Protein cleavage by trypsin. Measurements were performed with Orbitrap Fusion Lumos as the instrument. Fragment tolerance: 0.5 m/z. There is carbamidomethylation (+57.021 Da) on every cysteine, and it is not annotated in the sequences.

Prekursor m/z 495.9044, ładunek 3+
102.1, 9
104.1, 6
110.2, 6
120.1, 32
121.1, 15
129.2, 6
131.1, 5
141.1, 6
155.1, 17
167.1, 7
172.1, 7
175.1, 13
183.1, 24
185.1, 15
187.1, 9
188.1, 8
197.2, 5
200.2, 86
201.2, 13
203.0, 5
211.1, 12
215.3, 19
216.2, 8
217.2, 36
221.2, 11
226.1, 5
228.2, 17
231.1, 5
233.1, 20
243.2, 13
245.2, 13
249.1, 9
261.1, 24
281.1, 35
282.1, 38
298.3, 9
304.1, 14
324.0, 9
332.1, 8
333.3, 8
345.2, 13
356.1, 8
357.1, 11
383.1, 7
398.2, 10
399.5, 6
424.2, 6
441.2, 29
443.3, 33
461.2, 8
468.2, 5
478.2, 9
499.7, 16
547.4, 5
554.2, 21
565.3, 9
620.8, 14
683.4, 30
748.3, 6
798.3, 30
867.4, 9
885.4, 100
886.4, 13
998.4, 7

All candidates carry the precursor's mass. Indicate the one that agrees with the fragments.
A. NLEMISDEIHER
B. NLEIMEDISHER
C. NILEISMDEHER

A. Matches (b and y ions) = 15 for A, 9 for B and 5 for C.

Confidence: very strong
Annotation: immonium M at 104.1, immonium H at 110.2, y1+ at 175.1, a2+ at 200.2, b2-NH3+ at 211.1, y3++ at 221.2, b2+ at 228.2, y2+ at 304.1, b6++ at 345.2, b3+ at 357.1, y3-NH3+ at 424.2, y3+ at 441.2, y7++ at 443.3, y8++ at 499.7, y4+ at 554.2, y9++ at 565.3, y10-H2O++ at 620.8, y5+ at 683.4, y6+ at 798.3, y7-H2O+ at 867.4, y7+ at 885.4, y7+ 13C at 886.4, y8+ at 998.4